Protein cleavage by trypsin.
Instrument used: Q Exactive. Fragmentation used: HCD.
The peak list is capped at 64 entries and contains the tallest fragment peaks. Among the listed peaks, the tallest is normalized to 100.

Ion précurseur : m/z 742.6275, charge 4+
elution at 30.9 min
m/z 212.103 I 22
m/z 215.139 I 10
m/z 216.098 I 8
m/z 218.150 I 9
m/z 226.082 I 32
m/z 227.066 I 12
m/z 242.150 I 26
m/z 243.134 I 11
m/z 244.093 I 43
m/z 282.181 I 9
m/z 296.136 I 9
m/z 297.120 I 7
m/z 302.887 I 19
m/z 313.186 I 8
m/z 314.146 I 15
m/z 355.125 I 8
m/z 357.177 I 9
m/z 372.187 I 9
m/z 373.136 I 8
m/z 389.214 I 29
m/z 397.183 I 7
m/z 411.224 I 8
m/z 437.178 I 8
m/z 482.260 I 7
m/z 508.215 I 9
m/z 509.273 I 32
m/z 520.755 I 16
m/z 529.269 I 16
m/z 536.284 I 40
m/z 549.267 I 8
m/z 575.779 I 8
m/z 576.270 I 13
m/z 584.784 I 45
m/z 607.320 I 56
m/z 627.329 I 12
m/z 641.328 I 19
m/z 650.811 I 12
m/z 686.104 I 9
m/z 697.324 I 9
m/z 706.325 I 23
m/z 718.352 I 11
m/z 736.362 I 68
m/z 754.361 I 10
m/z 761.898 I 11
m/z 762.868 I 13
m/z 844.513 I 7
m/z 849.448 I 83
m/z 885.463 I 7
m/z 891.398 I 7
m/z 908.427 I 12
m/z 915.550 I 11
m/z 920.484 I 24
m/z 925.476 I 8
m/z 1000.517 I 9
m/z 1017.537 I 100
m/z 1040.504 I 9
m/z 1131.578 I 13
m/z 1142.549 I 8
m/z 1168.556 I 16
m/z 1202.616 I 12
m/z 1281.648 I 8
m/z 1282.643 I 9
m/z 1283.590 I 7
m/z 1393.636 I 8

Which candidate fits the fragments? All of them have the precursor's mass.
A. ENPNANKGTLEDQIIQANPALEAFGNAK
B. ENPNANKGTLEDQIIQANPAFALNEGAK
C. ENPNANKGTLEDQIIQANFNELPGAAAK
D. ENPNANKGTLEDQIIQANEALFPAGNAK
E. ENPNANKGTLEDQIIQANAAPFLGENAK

Option A, ENPNANKGTLEDQIIQANPALEAFGNAK. The b and y ions that match come to 17 for A, 14 for B, 11 for C, 13 for D and 11 for E.

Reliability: very strong, 99%
Ion assignments: [(1017.537, "y10"), (849.448, "y8"), (736.362, "y7"), (607.320, "y6"), (584.784, "b11++"), (244.093, "b2"), (536.284, "y5"), (509.273, "y10++"), (226.082, "b2-H2O"), (389.214, "y4"), (242.150, "int. QI"), (920.484, "y9"), (706.325, "b13++"), (212.103, "int. NP"), (1168.556, "b11"), (314.146, "int. QAN"), (762.868, "b14++"), (576.270, "b11-NH3++"), (1131.578, "y11"), (1202.616, "y12"), (227.066, "b2-NH3"), (908.427, "b9-H2O"), (243.134, "int. LE"), (718.352, "y7-H2O"), (215.139, "int. TL"), (754.361, "b14-NH3++"), (218.150, "y2"), (697.324, "b13-H2O++"), (372.187, "y4-NH3"), (1000.517, "y10-NH3"), (282.181, "int. PAL"), (357.177, "int. DQI"), (508.215, "b5-H2O"), (1393.636, "b13-H2O"), (411.224, "int. PALE"), (355.125, "int. EDQ-H2O"), (373.136, "int. EDQ"), (216.098, "a2"), (575.779, "b11-H2O++"), (437.178, "b4-H2O"), (313.186, "int. IQA"), (482.260, "int. PALEA"), (397.183, "int. NPNA"), (1283.590, "b12")]